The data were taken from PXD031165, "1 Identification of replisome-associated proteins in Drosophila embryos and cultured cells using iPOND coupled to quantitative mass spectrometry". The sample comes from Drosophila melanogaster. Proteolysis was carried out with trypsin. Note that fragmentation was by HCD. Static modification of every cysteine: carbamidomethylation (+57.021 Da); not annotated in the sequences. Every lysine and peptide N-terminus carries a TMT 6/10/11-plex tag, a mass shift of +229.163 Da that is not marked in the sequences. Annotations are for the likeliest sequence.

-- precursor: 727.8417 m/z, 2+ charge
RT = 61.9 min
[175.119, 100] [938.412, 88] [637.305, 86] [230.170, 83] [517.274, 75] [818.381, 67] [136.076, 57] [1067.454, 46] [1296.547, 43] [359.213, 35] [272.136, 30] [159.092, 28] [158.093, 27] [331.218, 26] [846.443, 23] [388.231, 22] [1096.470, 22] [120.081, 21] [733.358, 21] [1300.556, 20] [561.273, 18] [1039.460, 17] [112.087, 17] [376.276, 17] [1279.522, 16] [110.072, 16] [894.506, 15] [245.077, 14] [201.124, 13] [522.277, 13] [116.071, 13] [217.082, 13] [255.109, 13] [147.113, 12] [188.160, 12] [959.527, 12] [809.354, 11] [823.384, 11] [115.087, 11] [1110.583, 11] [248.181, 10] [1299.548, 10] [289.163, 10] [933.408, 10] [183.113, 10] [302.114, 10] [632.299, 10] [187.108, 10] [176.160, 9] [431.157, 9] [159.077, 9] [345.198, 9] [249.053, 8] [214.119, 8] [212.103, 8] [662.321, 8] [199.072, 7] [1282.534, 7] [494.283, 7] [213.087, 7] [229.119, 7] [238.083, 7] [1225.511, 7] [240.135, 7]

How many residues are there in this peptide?
9 residues in total.

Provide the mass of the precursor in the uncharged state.
From (m/z − 1.00728) × 2 we get 1453.669 Da.

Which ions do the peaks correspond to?
y1 +R	175.119
y2 +N	289.163
y3 +V	388.231
y4 +E	517.274
y5 +D	632.299
y6 +W	818.381
y7 +D	933.408
y8 +Y	1096.470
b1 +E	359.213
b2 +Y	522.277
b3 +D	637.305
b4 +W	823.384
b5 +D	938.412
b6 +E	1067.454
y1-NH3	158.093
y2-NH3	272.136
a1	331.218
a2	494.283
a6	1039.460
int. EV-CO	201.124
int. VN	214.119
int. DE-CO	217.082
int. EV	229.119
int. DE	245.077
int. DW	302.114
int. WDE	431.157
imm. R-NH3	112.087
imm. Y	136.076
imm. W	159.092
intact tag	230.170

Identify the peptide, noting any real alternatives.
{"EYDWDEVNR": 0.99}

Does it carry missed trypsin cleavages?
None present.

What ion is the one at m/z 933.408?
The ion y7 gives the peak at m/z 933.408; it corresponds to the last 7 residues (DWDEVNR), charge 1+.